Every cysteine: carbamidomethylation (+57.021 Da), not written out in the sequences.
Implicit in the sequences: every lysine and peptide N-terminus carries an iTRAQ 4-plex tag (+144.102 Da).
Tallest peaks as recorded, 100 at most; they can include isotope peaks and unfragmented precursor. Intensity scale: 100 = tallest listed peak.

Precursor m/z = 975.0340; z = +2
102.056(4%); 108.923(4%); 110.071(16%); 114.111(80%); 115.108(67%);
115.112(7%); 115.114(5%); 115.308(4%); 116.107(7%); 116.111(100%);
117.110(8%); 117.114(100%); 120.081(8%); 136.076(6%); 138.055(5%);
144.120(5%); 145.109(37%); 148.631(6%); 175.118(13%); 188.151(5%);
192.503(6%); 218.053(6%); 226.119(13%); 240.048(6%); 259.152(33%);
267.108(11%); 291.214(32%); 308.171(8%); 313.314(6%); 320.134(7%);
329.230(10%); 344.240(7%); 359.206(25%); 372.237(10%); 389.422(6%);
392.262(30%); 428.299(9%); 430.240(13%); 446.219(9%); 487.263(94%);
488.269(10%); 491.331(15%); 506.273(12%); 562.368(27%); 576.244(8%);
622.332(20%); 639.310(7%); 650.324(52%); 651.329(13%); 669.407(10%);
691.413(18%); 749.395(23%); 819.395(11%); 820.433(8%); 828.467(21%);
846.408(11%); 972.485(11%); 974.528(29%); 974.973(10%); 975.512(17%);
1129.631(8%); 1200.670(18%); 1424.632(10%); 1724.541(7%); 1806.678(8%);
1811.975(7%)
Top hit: NLDYVATSIHEAVTK
Certainty: confident
Not ruled out: none
PTMs: only the fixed ones
Elemental formula: C81[13C]6H141N21[15N]2O27
Theoretical neutral mass: 1948.0509 Da
Mass error: +1.3 ppm
Bonds covered: 12 of 14
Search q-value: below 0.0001
Observed mass: 1948.053 Da
Peak annotations: y1 +K (291.214), y2 +T (392.262), y3 +V (491.331), y4 +A (562.368), y5 +E (691.413), y6 +H (828.467), y9 +TSI (1129.631), y10 +A (1200.670), b1 +N (259.152), b2 +L (372.237), b3 +D (487.263), b4 +Y (650.324), b5 +V (749.395), b6 +A (820.433), a2 (344.240), a4 (622.332), int(HE) (267.108), immonium E (102.056), immonium H (110.071), immonium Y (136.076), tag ion (145.109), reporter ion (114.111), reporter ion (115.108), reporter ion (115.112), reporter ion (115.114), reporter ion (116.107), reporter ion (116.111), reporter ion (117.110), reporter ion (117.114), b3 isotope (488.269), b4 isotope (651.329)

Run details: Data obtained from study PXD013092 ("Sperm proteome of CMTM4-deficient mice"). This sample is of Mus musculus origin. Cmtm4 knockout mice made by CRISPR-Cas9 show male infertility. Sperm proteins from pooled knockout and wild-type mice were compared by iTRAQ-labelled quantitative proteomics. Proteolytic enzyme: trypsin. Instrument used: Q Exactive.